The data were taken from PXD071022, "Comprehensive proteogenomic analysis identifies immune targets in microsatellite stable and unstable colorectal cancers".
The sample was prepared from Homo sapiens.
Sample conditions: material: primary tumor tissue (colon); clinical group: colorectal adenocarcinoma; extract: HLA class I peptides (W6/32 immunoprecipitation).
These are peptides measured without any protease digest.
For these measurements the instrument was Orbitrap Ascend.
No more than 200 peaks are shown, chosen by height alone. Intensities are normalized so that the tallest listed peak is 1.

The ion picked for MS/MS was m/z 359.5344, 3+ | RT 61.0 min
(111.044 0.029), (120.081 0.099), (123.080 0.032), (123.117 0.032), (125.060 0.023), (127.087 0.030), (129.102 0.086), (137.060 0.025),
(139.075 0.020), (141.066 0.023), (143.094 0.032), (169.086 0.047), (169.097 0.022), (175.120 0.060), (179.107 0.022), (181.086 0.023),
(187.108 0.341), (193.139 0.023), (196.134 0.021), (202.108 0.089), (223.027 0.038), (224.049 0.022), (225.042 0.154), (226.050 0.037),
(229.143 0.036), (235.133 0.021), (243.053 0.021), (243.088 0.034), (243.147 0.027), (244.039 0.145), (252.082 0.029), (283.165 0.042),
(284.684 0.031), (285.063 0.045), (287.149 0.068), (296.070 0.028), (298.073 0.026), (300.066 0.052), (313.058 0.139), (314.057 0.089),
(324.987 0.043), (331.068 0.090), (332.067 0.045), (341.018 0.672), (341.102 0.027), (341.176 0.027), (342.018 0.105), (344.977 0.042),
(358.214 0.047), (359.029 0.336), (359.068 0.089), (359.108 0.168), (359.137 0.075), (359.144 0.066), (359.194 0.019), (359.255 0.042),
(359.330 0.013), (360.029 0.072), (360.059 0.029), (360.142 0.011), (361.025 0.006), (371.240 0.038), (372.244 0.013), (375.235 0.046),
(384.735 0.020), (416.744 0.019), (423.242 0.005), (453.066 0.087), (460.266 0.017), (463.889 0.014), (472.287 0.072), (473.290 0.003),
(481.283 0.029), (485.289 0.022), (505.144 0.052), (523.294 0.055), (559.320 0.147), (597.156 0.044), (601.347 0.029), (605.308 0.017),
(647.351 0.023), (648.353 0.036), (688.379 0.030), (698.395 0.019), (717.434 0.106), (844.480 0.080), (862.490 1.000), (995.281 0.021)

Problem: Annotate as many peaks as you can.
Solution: 120.08 (imm. F), 175.12 (y1), 187.11 (a2), 375.24 (y3), 472.29 (y4), 473.29 (y4+i), 481.28 (y8^2), 559.32 (y5), 605.31 (b5), 698.40 (y6-NH3), 844.48 (y7-H2O), 862.49 (y7)

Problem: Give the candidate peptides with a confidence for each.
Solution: DVFRSPLSR
Estimated probability: 0.99

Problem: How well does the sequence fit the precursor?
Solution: The calculated m/z equals 359.5331; accordingly, the error equals +3.6 ppm.

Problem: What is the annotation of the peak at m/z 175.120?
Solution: At m/z 175.120: y1, corresponding to the last residue (R), charge 1+.